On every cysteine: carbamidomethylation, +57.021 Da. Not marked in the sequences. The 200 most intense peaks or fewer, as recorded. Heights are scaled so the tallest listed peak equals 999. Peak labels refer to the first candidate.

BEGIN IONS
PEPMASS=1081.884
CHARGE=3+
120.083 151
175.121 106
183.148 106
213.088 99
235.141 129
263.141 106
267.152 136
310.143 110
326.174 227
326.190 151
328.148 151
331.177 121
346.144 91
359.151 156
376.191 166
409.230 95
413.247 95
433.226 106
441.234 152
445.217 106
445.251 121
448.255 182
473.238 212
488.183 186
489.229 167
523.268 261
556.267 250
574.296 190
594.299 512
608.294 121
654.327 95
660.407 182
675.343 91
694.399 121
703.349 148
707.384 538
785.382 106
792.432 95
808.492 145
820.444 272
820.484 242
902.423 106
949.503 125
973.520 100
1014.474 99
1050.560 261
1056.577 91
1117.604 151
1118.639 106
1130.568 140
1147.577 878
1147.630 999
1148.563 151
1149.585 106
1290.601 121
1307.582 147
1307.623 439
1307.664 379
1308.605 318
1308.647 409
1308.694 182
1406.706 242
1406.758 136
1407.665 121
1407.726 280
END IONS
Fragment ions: 175.121: y1+ +R | 376.191: y3+ +SN | 523.268: y4+ +F | 594.299: y5+ +A | 707.384: y6+ +I | 949.503: y8+ +EI | 1050.560: y9+ +T | 1147.630: y10+ +P | 1307.623: y11+ +C | 654.327: y11++ | 1406.706: y12+ +V | 448.255: b4+ | 660.407: b6+ +VL | 1117.604: b9+ +FFY | 1130.568: y10-NH3+ | 1290.601: y11-NH3+ | 331.177: b3-H2O+ | 328.148: int. PTE | 441.234: int. PTEI | 473.238: int. PLDF | 488.183: int. CPTE | 120.083: imm F
Potential peptides:
- GKYVVLFFYPLDFTFVCPTEIIAFSNR (confidence 99%)
PTMs: only the fixed ones
Elemental formula: C158H227N33O39S
Monoisotopic mass: 3242.6515 Da
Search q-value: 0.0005
From protein: Peroxiredoxin-2 (PRDX2, P32119)
Organism: Homo sapiens
Order taken from the database: G1-V4, V5-L6, F7-Y9, P10-F15, E20-I21, S25-N26

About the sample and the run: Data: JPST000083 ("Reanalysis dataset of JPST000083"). Species of origin: Homo sapiens. The sample: strain: 414C2 induced pluripotent stem cell line; material: cells. The proteins had been digested by trypsin. Tandem mass spectra were obtained on TripleTOF 5600.